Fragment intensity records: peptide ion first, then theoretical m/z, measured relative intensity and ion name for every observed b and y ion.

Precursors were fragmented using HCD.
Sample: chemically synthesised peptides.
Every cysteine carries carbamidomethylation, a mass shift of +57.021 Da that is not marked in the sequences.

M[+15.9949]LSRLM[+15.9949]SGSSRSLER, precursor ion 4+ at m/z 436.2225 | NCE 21
175.119 10 y1
252.634 9 b4 2+
261.127 49 b2
309.176 5 b5 2+
375.849 6 y10 3+
382.693 18 b6 2+
413.538 8 b11 3+
413.543 8 y11 3+
417.725 37 y7 2+
426.209 6 b7 2+
446.236 49 y8 2+
465.577 60 y12 3+
489.752 179 y9 2+
494.588 999 y13 3+
504.278 9 y4
532.283 332 y14 3+
541.752 12 b10 2+
563.269 13 y10 2+
619.803 18 b11 2+
619.812 18 y11 2+

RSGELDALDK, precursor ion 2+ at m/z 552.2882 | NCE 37
147.113 358 y1
262.140 524 y2
272.148 10 b5 2+
301.162 11 b3
329.661 31 b6 2+
365.180 18 b7 2+
375.224 77 y3
402.211 20 y7 2+
421.722 2 b8 2+
430.204 145 b4
446.261 136 y4
543.289 131 b5
561.288 28 y5
658.315 999 b6
674.372 10 y6
729.353 606 b7
803.415 3 y7
842.437 178 b8
947.468 14 y9
957.464 278 b9

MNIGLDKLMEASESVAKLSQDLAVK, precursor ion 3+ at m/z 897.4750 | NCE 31
147.113 404 y1
159.113 53 y3 2+
246.091 999 b2
246.181 360 y2
317.218 221 y3
359.175 248 b3
416.196 174 b4
430.302 410 y4
501.303 212 y9 2+
536.822 302 y10 2+
545.329 80 y5
573.288 91 b10 2+
586.356 69 y11 2+
629.872 181 y12 2+
644.307 137 b6
673.388 118 y6
716.844 80 b13 2+
737.909 66 y14 2+
760.420 474 y7
773.428 195 y15 2+
837.949 111 y16 2+
873.504 717 y8
885.486 196 b8
903.469 316 y17 2+
960.011 278 y18 2+
966.002 205 b18 2+
1001.599 377 y9
1009.518 167 b19 2+
1016.527 110 b9
1024.059 288 y19 2+
1072.636 622 y10
1081.572 284 y20 2+
1131.061 519 b21 2+
1138.114 129 y21 2+
1145.569 167 b10
1166.625 726 y22 2+
1187.603 101 b22 2+
1216.606 205 b11
1223.167 348 y23 2+
1258.737 161 y12
1303.638 107 b12
1689.819 116 b16

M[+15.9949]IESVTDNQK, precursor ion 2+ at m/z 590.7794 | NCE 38
147.113 253 y1
261.127 804 b2
275.171 313 y2
389.214 972 y3
390.169 412 b3
477.201 84 b4
504.241 999 y4
605.289 953 y5
677.317 43 b6
704.357 218 y6
791.389 604 y7
920.432 468 y8
1033.516 68 y9

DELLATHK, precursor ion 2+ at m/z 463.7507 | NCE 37
147.113 337 y1
245.077 999 b2
284.172 408 y2
285.174 35 y5 2+
358.161 143 b3
385.219 224 y3
456.257 418 y4
569.341 475 y5
682.425 269 y6

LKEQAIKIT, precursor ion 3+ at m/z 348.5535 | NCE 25
120.066 287 y1
233.150 122 y2
237.668 51 y4 2+
242.186 299 b2
250.147 16 b4 2+
273.186 14 y5 2+
285.666 13 b5 2+
361.245 388 y3
371.229 45 b3
401.737 7 y7 2+
406.255 255 b7 2+
462.797 27 b8 2+
465.785 999 y8 2+
474.329 240 y4
499.287 45 b4
545.366 91 y5
570.325 228 b5
673.424 31 y6
683.409 142 b6
802.467 41 y7
811.504 77 b7

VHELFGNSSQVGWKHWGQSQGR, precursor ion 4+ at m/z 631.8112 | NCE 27
175.119 84 y1
237.135 524 b2
366.177 294 b3
399.201 74 b7 2+
442.717 120 b8 2+
447.231 188 y4
475.909 127 y12 3+
478.228 225 y8 2+
479.261 184 b4
486.233 92 b9 2+
542.276 214 y9 2+
547.606 125 y14 3+
575.290 113 y5
576.617 117 y15 3+
626.330 393 b5
663.826 999 y11 2+
682.661 181 y18 3+
683.351 191 b6
713.360 772 y12 2+
720.356 120 y19 3+
777.390 373 y13 2+
785.394 188 b14 2+
797.394 225 b7
818.390 332 y7
820.906 258 y14 2+
864.422 161 y15 2+
884.426 124 b8
949.954 259 y17 2+
955.449 336 y8
1083.544 93 y9